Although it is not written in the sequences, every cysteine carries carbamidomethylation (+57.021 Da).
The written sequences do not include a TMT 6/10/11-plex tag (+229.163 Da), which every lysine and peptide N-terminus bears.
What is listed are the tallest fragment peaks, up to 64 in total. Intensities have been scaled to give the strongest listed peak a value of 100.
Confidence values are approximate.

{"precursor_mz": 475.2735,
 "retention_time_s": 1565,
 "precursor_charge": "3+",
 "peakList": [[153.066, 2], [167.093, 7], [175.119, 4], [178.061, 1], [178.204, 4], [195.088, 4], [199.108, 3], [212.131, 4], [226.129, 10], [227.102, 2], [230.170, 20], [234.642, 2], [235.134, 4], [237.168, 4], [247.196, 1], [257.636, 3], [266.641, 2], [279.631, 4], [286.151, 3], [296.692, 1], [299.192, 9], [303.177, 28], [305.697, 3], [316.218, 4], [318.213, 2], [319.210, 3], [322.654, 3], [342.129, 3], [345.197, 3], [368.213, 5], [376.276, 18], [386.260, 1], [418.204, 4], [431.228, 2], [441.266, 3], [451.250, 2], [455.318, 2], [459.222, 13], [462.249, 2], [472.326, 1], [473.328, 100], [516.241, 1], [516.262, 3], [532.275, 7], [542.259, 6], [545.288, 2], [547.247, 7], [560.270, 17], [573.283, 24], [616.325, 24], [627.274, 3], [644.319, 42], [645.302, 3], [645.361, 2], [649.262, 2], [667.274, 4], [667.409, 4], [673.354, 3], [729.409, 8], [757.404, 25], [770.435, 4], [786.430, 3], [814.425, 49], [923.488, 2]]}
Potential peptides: {"DGGGGALGHPK": "99%"}
Modified residues: only the fixed ones
Molecular formula: C56[13C]8H104N16[15N]2O18
Calculated mass: 1422.7985 Da
Precursor mass error: +0.1 ppm
Explained intensity: 64%
Bond coverage: 8 of 10
Species: Mus musculus
Measured neutral mass: 1422.799 Da
Cleavage: one end was not made by the enzyme
Residues the ladder does not order: none
Assigned peaks:
376.276	y1
473.328	y2
237.168	y2++
305.697	y3++
667.409	y4
345.197	b1
516.262	b4
573.283	b5
644.319	b6
757.404	b7
814.425	b8
455.318	y2-H2O
545.288	a5
616.325	a6
729.409	a7
786.430	a8
167.093	int GH-CO
195.088	int GH
230.170	tag ion

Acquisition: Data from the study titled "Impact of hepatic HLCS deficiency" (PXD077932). The sample was taken from Mus musculus. Conditions of this sample: run type: fraction series; material: liver; genotype: Hlcs floxed; time: 24 h fasted; tmt mix: eGFP-injected control and iCre-injected Hlcs liver knockout; fraction: 14. Protease used: trypsin. For these measurements the instrument was Orbitrap Fusion Lumos and fragmentation was done by HCD.